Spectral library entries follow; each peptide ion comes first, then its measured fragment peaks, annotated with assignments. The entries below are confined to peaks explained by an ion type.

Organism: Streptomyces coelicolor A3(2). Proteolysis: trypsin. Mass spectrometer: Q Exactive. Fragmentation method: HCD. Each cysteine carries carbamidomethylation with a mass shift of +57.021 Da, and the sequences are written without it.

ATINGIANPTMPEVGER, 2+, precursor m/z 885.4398
- (102.05 5) immonium E
- (157.13 67) int IA-CO
- (158.09 5) y1-NH3
- (171.11 8) int GI
- (172.07 12) int NG
- (173.09 7) b2
- (175.12 31) y1
- (181.10 10) int PT-H2O
- (185.13 29) int IA
- (199.11 10) int PT
- (215.14 7) int TI
- (227.10 10) int PE
- (228.13 6) int IN
- (268.16 10) b3-H2O
- (285.15 27) int ING
- (344.15 7) y3-NH3
- (356.19 7) int NGIA
- (361.18 10) y3
- (439.23 11) b5-H2O
- (440.21 9) b5-NH3
- (457.24 8) b5
- (460.25 18) y4
- (552.31 7) b6-H2O
- (589.29 9) y5
- (669.32 6) y6-NH3
- (686.34 63) y6
- (817.38 10) y7
- (918.43 9) y8
- (998.46 5) y9-NH3
- (1015.48 100) y9
- (1129.52 32) y10
- (1200.56 50) y11
- (1370.66 6) y13
Reliability: 0.99